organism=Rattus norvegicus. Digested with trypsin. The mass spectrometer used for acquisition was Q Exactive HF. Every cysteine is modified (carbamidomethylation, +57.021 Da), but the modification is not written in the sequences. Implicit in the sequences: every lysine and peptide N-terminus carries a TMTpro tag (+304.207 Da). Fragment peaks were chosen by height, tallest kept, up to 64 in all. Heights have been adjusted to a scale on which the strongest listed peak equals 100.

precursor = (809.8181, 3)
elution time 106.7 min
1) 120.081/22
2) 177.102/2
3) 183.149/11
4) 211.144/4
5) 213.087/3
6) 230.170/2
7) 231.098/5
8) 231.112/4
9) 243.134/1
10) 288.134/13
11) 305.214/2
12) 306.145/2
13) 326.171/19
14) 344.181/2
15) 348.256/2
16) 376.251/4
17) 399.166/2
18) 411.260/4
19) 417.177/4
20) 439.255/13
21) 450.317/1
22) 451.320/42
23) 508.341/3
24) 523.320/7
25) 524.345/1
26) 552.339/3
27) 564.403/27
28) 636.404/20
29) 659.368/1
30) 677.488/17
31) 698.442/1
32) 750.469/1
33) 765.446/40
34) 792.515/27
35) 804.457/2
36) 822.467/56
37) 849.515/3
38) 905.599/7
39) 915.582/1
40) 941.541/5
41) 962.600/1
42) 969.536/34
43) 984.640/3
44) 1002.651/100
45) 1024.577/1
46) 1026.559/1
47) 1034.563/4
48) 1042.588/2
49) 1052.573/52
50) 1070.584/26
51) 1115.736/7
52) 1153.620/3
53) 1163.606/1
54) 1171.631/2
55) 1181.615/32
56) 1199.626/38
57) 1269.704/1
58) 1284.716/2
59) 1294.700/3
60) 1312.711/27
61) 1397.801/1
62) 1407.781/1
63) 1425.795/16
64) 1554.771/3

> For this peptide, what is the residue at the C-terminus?
It is lysine (K).

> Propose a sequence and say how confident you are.
  AFLEGFTELLPIDLIK (prob. 99%)

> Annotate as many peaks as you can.
451.320: y1, 564.403: y2, 677.488: y3, 792.515: y4, 905.599: y5, 1002.651: y6, 1115.736: y7, 376.251: b1, 523.320: b2, 636.404: b3, 765.446: b4, 822.467: b5, 969.536: b6, 1070.584: b7, 1199.626: b8, 1312.711: b9, 1425.795: b10, 984.640: y6-18, 804.457: b5-18, 1052.573: b7-18, 1181.615: b8-18, 1294.700: b9-18, 1407.781: b10-18, 348.256: a1, 941.541: a6, 1042.588: a7, 1171.631: a8, 1284.716: a9, 1397.801: a10, 183.149: int. LP-28, 211.144: int. LP, 213.087: int. TE-18, 231.098: int. TE, 243.134: int. LE, 288.134: int. GFT-18, 306.145: int. GFT, 326.171: int. PID, 344.181: int. TEL, 439.255: int. LPID, 552.339: int. PIDLI, 120.081: F immonium, 305.214: cleaved tag

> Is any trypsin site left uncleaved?
Zero missed sites.

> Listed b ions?
b1, b2, b3, b4, b5, b6, b7, b8, b9 and b10.

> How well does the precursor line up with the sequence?
The calculated value is m/z 809.8180, and the resulting error is +0.1 ppm.

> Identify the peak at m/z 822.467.
The peak at m/z 822.467 is assigned to b5, which represents the first 5 residues (AFLEG), charge 1+.